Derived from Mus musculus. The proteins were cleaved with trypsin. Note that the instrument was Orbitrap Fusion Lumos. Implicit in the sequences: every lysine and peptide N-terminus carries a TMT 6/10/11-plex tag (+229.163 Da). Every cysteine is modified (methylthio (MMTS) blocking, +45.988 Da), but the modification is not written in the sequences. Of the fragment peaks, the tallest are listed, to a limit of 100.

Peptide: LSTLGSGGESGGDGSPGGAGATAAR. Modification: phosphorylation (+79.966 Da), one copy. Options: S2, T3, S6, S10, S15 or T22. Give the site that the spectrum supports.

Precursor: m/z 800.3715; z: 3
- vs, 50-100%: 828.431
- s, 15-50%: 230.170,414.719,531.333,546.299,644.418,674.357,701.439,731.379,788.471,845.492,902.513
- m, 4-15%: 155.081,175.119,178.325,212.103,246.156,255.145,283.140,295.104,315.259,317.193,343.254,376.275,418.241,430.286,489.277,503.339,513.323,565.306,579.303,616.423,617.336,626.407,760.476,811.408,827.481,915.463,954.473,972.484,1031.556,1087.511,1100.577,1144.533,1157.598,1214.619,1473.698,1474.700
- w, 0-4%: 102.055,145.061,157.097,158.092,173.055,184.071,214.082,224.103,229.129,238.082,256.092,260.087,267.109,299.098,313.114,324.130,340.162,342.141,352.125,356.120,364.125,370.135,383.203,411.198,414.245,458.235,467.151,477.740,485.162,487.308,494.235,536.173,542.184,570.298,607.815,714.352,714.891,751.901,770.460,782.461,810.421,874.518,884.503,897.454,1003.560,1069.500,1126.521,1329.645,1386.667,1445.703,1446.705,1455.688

The modified residue is S10: LSTLGSGGES[Phospho]GGDGSPGGAGATAAR. A fit to b6+ at 788.471, b7+ at 845.492 and b8+ at 902.513 is obtained with S10 and not with S6. The evidence from y11+ at 915.463, y12+ at 972.484 and y13+ at 1087.511 fits S10 and not S15. What is seen for b3+ at 531.333, b4+ at 644.418 and b5+ at 701.439 fits S10 and does not fit T3.

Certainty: 99%
Fragment matches: imm. E = 102.055; GS internal = 145.061; PG internal = 155.081; y1-NH3+ = 158.092; GD internal = 173.055; y1+ = 175.119; PGG internal = 212.103; y2-NH3+ = 229.129; intact tag = 230.170; y2+ = 246.156; DGS internal = 260.087; PGGA internal = 283.140; a1+ = 315.259; y3+ = 317.193; PGGAG internal = 340.162; b1+ = 343.254; PGGAGA internal = 411.198; y10++ = 414.719; y4+ = 418.241; b2+ = 430.286; y11++ = 458.235; y12-H2O++ = 477.740; y5+ = 489.277; a3+ = 503.339; b3-H2O+ = 513.323; b3+ = 531.333; y6+ = 546.299; a4+ = 616.423; y7+ = 617.336; b4-H2O+ = 626.407; b4+ = 644.418; y8+ = 674.357; b5+ = 701.439; y9-NH3+ = 714.352; y9+ = 731.379; a6+ = 760.476; b6-H2O+ = 770.460; b6+ = 788.471; y10-H2O+ = 810.421; y10-NH3+ = 811.408; b7-H2O+ = 827.481; y10+ = 828.431; b7+ = 845.492; a8+ = 874.518; b8-H2O+ = 884.503; y11-H2O+ = 897.454; b8+ = 902.513; y11+ = 915.463; y12-H2O+ = 954.473; y12+ = 972.484; a9+ = 1003.560; b9+ = 1031.556; y13-H2O+ = 1069.500; y13+ = 1087.511; b10-H3PO4+ = 1100.577; y14-H2O+ = 1126.521; y14+ = 1144.533; b11-H3PO4+ = 1157.598; b12-H3PO4+ = 1214.619; b13-H3PO4+ = 1329.645; b14-H3PO4+ = 1386.667; b15-H3PO4+ = 1473.698; b15-H3PO4+ 13C = 1474.700